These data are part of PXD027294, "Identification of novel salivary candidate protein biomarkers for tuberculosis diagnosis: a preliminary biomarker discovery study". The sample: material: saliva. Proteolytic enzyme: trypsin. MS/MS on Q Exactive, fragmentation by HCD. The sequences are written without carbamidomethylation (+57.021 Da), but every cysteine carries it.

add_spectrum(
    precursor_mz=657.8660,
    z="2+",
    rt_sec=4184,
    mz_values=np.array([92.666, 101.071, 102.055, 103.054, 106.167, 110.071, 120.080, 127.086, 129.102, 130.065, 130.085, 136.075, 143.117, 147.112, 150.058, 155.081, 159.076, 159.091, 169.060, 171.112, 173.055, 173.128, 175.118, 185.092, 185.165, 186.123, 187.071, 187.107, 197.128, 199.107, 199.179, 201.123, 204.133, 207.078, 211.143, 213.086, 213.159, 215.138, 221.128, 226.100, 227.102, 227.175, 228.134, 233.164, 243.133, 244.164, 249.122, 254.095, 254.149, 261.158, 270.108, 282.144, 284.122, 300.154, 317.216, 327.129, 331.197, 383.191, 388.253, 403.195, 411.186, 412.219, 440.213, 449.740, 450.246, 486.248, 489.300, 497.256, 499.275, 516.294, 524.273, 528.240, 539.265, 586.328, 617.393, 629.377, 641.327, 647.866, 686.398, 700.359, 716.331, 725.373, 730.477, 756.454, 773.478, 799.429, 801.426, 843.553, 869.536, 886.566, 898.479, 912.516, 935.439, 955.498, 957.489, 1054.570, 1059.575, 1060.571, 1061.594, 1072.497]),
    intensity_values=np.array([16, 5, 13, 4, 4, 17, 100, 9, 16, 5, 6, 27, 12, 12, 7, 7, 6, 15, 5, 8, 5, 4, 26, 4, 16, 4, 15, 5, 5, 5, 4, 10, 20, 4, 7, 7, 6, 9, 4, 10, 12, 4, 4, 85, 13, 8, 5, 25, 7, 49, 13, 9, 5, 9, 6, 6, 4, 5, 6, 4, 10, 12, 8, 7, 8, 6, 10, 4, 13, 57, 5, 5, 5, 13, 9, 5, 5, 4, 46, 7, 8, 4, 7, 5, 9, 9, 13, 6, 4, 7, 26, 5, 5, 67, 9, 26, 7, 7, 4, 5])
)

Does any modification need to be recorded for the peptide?
The answer is no.

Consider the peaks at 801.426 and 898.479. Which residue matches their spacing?
Here the gap is 97.053, a match for proline (P) with its residue mass of 97.053.

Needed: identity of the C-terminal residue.
It is arginine (R).

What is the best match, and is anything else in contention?
FLVGPDGIPIMR
Confidence: 99%
Also possible: n/a

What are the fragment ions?
120.080 -> F immonium, 127.086 -> int(GP-CO), 143.117 -> int(GI-CO), 155.081 -> int(GP), 171.112 -> int(GI), 173.055 -> int(DG), 175.118 -> y1, 185.092 -> int(PD-CO), 185.165 -> int(LV-CO), 211.143 -> int(IP), 213.086 -> int(PD), 213.159 -> int(LV), 233.164 -> a2, 254.149 -> int(VGP), 261.158 -> b2, 270.108 -> int(GPD), 327.129 -> int(GPDG), 383.191 -> int(PDGI), 449.740 -> y8++, 450.246 -> y8++ iso1, 516.294 -> y4, 629.377 -> y5, 686.398 -> y6, 799.429 -> b8, 801.426 -> y7, 898.479 -> y8, 955.498 -> y9, 1054.570 -> y10